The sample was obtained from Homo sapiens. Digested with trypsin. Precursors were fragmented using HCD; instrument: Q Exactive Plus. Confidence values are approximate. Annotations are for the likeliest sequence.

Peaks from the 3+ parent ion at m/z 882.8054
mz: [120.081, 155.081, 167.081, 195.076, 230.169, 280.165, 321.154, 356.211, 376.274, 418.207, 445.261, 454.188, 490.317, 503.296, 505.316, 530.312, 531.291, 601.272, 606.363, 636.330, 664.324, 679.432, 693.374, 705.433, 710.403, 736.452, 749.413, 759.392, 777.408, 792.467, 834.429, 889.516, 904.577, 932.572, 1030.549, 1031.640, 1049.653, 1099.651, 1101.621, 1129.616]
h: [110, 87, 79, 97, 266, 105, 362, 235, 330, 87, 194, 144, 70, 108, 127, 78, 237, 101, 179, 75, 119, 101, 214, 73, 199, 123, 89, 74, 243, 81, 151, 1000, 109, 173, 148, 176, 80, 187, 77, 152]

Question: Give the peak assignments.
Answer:
mz,ion
376.274,y(1) +K(tmt)
505.316,y(2) +E
606.363,y(3) +T
705.433,y(4) +V
792.467,y(5) +S
889.516,y(6) +P
445.261,y(6)(2+)
1099.651,y(8) +PI
759.392,y(12)(2+)
454.188,b(2) +(tmt)-GS(ph)
664.324,b(4) +PL
777.408,b(5) +L
834.429,b(6) +G
1030.549,b(8) +PV
1129.616,b(9) +V
710.403,y(12)-H3PO4(2+)
356.211,b(2)-H3PO4
679.432,b(5)-H3PO4
736.452,b(6)-H3PO4
932.572,b(8)-H3PO4
1031.640,b(9)-H3PO4
636.330,a(4)
749.413,a(5)
1101.621,a(9)
155.081,internal GP
230.169,cleaved tag

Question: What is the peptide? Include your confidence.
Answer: (tmt)-GS(ph)PLLGPVVPGPS(ph)PIPSVTEK(tmt), 0.99

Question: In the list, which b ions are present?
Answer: b2, b4, b5, b6, b8 and b9.

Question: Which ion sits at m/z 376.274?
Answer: Peak at m/z 376.274, assigned y(1): the last residue (K), charge 1+.

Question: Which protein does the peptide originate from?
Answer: Centromere protein F (CENPF, P49454), residues 2899 to 2919.